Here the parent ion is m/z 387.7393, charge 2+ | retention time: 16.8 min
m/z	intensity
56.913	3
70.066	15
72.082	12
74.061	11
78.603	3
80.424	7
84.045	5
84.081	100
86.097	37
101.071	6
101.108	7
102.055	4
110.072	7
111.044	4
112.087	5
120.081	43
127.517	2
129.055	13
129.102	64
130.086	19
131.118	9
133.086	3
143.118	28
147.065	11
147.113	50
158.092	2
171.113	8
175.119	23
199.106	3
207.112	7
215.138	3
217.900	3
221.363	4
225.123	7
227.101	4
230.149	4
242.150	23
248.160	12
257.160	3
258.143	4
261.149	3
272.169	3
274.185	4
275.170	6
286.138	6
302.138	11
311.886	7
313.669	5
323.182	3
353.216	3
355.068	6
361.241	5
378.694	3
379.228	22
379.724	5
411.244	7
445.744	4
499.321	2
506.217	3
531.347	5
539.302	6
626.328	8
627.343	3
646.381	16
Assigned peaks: V immonium = 72.08; T immonium = 74.06; K-NH3 immonium = 84.08; L/I immonium = 86.10; a1 = 101.11; y1-H2O = 129.10; y1-NH3 = 130.09; y1 = 147.11; b4-NH3++ = 199.11; b2-NH3 = 227.10; y2-H2O = 230.15; y2 = 248.16; int(DAV) = 286.14; y3 = 361.24; precursor-NH3++ = 379.23; y5 = 531.35; y6 = 646.38
Call: KDAVLTK (0.99)
Modified residues: none; Share of listed intensity explained: 52%; Bonds covered: 5 of 6; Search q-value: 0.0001

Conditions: Derived from Homo sapiens. Conditions of this sample: strain: HEK293; material: cell lysate; extract: GFP-Trap affinity pull-down. Protein digestion was performed with trypsin. Mass spectrometer Q Exactive HF-X, fragmentation HCD.